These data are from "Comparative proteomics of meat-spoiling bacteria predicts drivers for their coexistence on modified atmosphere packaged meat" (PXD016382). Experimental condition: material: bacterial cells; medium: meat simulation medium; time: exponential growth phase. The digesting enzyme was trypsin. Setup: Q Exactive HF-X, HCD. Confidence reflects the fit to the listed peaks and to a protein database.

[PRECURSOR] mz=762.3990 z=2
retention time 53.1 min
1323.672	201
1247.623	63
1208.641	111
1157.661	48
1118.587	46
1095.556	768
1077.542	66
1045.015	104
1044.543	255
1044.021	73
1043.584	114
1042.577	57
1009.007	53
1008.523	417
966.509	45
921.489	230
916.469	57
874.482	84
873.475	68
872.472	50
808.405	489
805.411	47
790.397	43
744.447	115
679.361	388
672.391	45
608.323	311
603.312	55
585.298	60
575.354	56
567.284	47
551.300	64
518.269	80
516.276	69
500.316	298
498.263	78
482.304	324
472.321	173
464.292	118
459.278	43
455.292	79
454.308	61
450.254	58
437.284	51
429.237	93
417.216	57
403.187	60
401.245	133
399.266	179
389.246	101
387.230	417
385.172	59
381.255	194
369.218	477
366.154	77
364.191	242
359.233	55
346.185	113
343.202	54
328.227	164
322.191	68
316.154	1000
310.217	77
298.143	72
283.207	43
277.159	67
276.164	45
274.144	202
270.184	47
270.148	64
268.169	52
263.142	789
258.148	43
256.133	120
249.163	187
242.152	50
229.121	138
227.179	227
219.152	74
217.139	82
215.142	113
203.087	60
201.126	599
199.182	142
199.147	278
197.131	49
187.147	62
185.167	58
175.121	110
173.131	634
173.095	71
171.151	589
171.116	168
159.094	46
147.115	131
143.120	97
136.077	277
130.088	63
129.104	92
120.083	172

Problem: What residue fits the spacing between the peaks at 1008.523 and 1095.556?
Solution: A residue mass of 87.032, that of serine (S), matches the observed gap of 87.033.

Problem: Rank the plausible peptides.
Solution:
#1 SIDISSLEAGTQFR (confidence 99%)

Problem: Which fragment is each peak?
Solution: 175.121 is y1; 322.191 is y2; 450.254 is y3; 551.300 is y4; 608.323 is y5; 679.361 is y6; 808.405 is y7; 921.489 is y8; 1008.523 is y9; 1095.556 is y10; 1208.641 is y11; 1323.672 is y12; 201.126 is b2; 316.154 is b3; 429.237 is b4; 516.276 is b5; 603.312 is b6; 916.469 is b9; 790.397 is y7-18; 1077.542 is y10-18; 298.143 is b3-18; 498.263 is b5-18; 585.298 is b6-18; 173.131 is a2; 401.245 is a4; 403.187 is int. DISS; 120.083 is imm F

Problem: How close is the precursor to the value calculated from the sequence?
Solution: Calculation gives m/z 762.3886, hence an error of +13.6 ppm.